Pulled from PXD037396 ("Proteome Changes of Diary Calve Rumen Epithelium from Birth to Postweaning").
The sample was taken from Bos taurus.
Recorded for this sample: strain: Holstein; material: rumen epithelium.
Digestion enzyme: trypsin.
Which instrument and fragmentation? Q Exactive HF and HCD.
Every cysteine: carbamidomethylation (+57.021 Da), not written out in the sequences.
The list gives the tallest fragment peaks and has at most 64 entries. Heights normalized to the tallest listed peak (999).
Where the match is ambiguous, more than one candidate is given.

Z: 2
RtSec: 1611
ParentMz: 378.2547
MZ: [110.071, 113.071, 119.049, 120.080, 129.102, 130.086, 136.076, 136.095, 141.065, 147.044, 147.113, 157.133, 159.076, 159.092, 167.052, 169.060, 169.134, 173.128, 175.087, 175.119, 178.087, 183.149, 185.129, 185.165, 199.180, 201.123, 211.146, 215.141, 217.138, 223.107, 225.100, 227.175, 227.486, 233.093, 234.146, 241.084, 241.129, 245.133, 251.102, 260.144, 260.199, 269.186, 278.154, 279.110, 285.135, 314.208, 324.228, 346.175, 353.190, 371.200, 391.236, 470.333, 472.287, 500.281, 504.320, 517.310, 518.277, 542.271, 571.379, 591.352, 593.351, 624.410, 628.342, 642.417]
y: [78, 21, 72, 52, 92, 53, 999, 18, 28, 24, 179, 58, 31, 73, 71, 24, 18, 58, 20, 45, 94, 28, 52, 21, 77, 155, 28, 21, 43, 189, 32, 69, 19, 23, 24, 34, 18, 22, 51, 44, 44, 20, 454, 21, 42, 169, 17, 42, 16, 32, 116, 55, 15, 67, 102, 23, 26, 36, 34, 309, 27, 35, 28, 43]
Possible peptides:
1) LATPLLK 0.90
Chemical formula: C36H66N8O9
Theoretical neutral mass: 754.4953 Da
Intensity explained: 13%
Protein match: Delta-1-pyrroline-5-carboxylate synthase (ALDH18A1, Q2KJH7)
Taxon: Bos taurus
Measured neutral mass: 754.495 Da
Peak annotations:
129.102,y1-H2O
130.086,y1-NH3
147.113,y1
157.133,a2
185.129,b2
260.199,y2
470.333,y4
571.379,y5
624.410,y6-H2O
642.417,y6